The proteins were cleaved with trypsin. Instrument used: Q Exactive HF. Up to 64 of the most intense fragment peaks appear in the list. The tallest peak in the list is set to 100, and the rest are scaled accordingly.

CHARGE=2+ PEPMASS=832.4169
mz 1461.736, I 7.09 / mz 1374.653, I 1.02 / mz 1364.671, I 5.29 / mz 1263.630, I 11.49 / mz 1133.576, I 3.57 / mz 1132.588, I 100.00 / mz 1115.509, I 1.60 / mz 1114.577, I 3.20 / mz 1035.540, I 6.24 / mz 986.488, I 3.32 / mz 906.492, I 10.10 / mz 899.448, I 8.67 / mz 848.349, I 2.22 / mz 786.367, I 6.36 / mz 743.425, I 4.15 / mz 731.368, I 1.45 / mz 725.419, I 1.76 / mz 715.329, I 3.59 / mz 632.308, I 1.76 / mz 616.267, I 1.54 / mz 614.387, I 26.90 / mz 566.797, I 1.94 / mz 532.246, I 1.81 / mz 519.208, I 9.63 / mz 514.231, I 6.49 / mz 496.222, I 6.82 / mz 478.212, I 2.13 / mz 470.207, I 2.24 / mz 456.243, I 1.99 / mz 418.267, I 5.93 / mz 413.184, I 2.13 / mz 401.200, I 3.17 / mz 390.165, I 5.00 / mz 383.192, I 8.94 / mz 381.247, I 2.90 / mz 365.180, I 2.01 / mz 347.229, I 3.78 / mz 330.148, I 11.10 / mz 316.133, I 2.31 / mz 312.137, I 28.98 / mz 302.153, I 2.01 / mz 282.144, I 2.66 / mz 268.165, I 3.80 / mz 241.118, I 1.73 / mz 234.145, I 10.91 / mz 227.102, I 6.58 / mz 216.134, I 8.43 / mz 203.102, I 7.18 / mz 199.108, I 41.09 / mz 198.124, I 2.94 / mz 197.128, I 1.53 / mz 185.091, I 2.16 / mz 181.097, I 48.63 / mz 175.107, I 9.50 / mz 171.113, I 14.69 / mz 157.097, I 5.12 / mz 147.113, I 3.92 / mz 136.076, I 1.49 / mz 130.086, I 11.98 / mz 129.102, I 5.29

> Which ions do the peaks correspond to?
147.113,y1
234.145,y2
347.229,y3
418.267,y4
614.387,y6
743.425,y7
906.492,y8
1035.540,y9
1132.588,y10
566.797,y10²⁺
1263.630,y11
1364.671,y12
1461.736,y13
731.368,y13²⁺
203.102,b2
401.200,b4
532.246,b5
129.102,y1-H2O
130.086,y1-NH3
216.134,y2-H2O
725.419,y7-H2O
1114.577,y10-H2O
185.091,b2-H2O
282.144,b3-H2O
383.192,b4-H2O
514.231,b5-H2O
175.107,a2
171.113,internal-VA
181.097,internal-TP-H2O
197.128,internal-PV
199.108,internal-TP
227.102,internal-PE
268.165,internal-PVA
312.137,internal-PTM-H2O
330.148,internal-PTM
381.247,internal-PVAL
390.165,internal-PEY
519.208,internal-PEYE
715.329,internal-PEYEPV
136.076,immonium Y

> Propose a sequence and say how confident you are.
1. TTPTMPEYEPVALSK [99%]

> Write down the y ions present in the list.
y1, y2, y3, y4, y6, y7, y8, y9, y10, y11, y12 and y13.